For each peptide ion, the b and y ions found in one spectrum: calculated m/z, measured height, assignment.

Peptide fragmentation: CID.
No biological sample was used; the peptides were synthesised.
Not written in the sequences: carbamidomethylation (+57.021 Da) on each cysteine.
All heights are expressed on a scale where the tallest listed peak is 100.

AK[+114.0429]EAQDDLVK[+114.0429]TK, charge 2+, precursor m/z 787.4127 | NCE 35
BEGIN PEAKS
peak 248.160 10 "y2"
peak 314.182 22 "b2"
peak 443.225 41 "b3"
peak 490.298 85 "y3"
peak 514.262 17 "b4"
peak 530.785 1 "y8 2+"
peak 542.767 2 "b9 2+"
peak 589.367 33 "y4"
peak 630.825 2 "y10 2+"
peak 642.321 21 "b5"
peak 663.836 4 "b10 2+"
peak 702.451 36 "y5"
peak 714.360 15 "b11 2+"
peak 751.894 21 "y11 2+"
peak 757.348 34 "b6"
peak 817.478 43 "y6"
peak 872.374 21 "b7"
peak 932.505 53 "y7"
peak 985.458 21 "b8"
peak 1060.563 38 "y8"
peak 1084.527 72 "b9"
peak 1131.600 82 "y9"
peak 1260.643 100 "y10"
peak 1326.665 36 "b10"
peak 1427.713 9 "b11"
END PEAKS

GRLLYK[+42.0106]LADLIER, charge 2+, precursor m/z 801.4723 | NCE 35
BEGIN PEAKS
peak 304.162 1 "y2"
peak 417.246 2 "y3"
peak 440.298 1 "b4"
peak 530.330 76 "y4"
peak 536.811 2 "b9 2+"
peak 593.353 1 "b10 2+"
peak 603.361 3 "b5"
peak 645.357 6 "y5"
peak 694.911 1 "y11 2+"
peak 716.394 9 "y6"
peak 773.467 6 "b6"
peak 829.478 12 "y7"
peak 886.551 4 "b7"
peak 957.588 5 "b8"
peak 999.583 13 "y8"
peak 1072.615 100 "b9"
peak 1162.647 14 "y9"
peak 1185.699 9 "b10"
peak 1275.731 7 "y10"
peak 1298.783 7 "b11"
peak 1388.815 9 "y11"
peak 1427.826 20 "b12"
END PEAKS

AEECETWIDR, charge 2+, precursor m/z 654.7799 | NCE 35
BEGIN PEAKS
peak 201.087 17 "b2"
peak 290.146 65 "y2"
peak 330.130 17 "b3"
peak 403.230 74 "y3"
peak 490.160 28 "b4"
peak 554.740 87 "y8 2+"
peak 589.309 100 "y4"
peak 619.203 44 "b5"
peak 690.357 85 "y5"
peak 720.250 31 "b6"
peak 819.400 59 "y6"
peak 906.330 30 "b7"
peak 979.430 70 "y7"
peak 1019.414 31 "b8"
peak 1108.473 57 "y8"
peak 1134.441 17 "b9"
END PEAKS

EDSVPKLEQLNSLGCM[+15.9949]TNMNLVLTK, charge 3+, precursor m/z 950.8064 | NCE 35
BEGIN PEAKS
peak 287.202 9 "y5 2+"
peak 328.666 4 "b6 2+"
peak 332.109 4 "b3"
peak 344.224 3 "y6 2+"
peak 361.245 42 "y3"
peak 385.208 9 "b7 2+"
peak 409.744 3 "y7 2+"
peak 431.177 7 "b4"
peak 449.729 3 "b8 2+"
peak 460.313 33 "y4"
peak 513.759 6 "b9 2+"
peak 517.289 6 "y9 2+"
peak 528.230 9 "b5"
peak 570.301 4 "b10 2+"
peak 573.397 17 "y5"
peak 590.807 9 "y10 2+"
peak 627.322 12 "b11 2+"
peak 656.325 9 "b6"
peak 670.822 51 "y11 2+"
peak 687.440 28 "y6"
peak 699.333 32 "y12 2+"
peak 727.380 13 "b13 2+"
peak 755.891 20 "b14 2+"
peak 769.409 14 "b7"
peak 799.391 32 "y14 2+"
peak 818.480 32 "y7"
peak 835.906 23 "b15 2+"
peak 856.412 48 "y15 2+"
peak 898.452 28 "b8"
peak 909.424 35 "b16 2+"
peak 912.954 28 "y16 2+"
peak 932.523 100 "y8"
peak 959.948 1 "b17 2+"
peak 1016.969 17 "b18 2+"
peak 1026.510 13 "b9"
peak 1033.571 32 "y9"
peak 1041.505 22 "y18 2+"
peak 1082.490 17 "b19 2+"
peak 1098.047 7 "y19 2+"
peak 1139.594 30 "b10"
peak 1162.095 16 "y20 2+"
peak 1180.606 36 "y10"
peak 1196.053 22 "b21 2+"
peak 1210.621 94 "y21 2+"
peak 1245.587 87 "b22 2+"
peak 1253.637 26 "b11"
peak 1302.129 32 "b23 2+"
peak 1303.671 22 "y23 2+"
peak 1340.637 23 "y11"
peak 1352.653 35 "b24 2+"
peak 1397.659 57 "y12"
peak 1453.753 17 "b13"
peak 1510.775 16 "b14"
peak 1597.775 4 "y14"
END PEAKS

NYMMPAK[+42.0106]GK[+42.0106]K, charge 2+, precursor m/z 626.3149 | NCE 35
BEGIN PEAKS
peak 278.114 17 "b2"
peak 317.218 2 "y2"
peak 356.721 4 "y6 2+"
peak 374.240 12 "y3"
peak 409.154 49 "b3"
peak 422.241 2 "y7 2+"
peak 487.762 6 "y8 2+"
peak 540.195 31 "b4"
peak 544.345 4 "y4"
peak 553.262 2 "b9 2+"
peak 569.293 7 "y9 2+"
peak 615.382 2 "y5"
peak 708.284 2 "b6"
peak 712.435 100 "y6"
peak 843.476 39 "y7"
peak 878.390 9 "b7"
peak 935.411 3 "b8"
peak 974.516 29 "y8"
peak 1105.517 2 "b9"
END PEAKS